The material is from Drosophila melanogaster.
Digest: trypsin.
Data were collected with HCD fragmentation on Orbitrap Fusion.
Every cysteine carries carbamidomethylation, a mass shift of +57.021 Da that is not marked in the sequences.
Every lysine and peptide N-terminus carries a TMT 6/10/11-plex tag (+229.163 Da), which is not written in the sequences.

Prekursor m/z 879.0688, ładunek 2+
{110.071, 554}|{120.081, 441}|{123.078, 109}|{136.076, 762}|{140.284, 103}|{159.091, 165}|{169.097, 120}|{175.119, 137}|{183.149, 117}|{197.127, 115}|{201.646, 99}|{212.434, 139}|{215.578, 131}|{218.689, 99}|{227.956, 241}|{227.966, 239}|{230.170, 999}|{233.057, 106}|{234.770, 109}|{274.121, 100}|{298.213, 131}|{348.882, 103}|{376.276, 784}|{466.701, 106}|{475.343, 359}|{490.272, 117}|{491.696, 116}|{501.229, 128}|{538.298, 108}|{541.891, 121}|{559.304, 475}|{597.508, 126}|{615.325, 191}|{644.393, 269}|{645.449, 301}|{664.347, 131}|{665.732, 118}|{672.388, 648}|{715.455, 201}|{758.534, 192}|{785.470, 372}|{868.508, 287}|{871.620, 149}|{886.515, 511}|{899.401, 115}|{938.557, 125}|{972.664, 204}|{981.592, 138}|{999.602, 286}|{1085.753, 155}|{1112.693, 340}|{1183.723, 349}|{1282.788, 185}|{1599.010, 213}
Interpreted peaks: y1+ +K 376.276, y2+ +V 475.343, y4+ +AV 645.449, y5+ +L 758.534, y6+ +L 871.620, y7+ +T 972.664, y8+ +I 1085.753, b4+ 559.304, b5+ +I 672.388, b6+ +I 785.470, b7+ +T 886.515, b8+ +L 999.602, b9+ +L 1112.693, b10+ +A 1183.723, b11+ +V 1282.788, b7-H2O+ 868.508, b8-H2O+ 981.592, a5+ 644.393, internal LLA 298.213, tag ion 230.170
Top candidate: GGTNIITLLAVVK (very high)
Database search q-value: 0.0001
Source protein: Casein kinase II subunit alpha (CkIIalpha, P08181)
Protein's organism: Drosophila melanogaster
Stretches of unproven order: G1-N4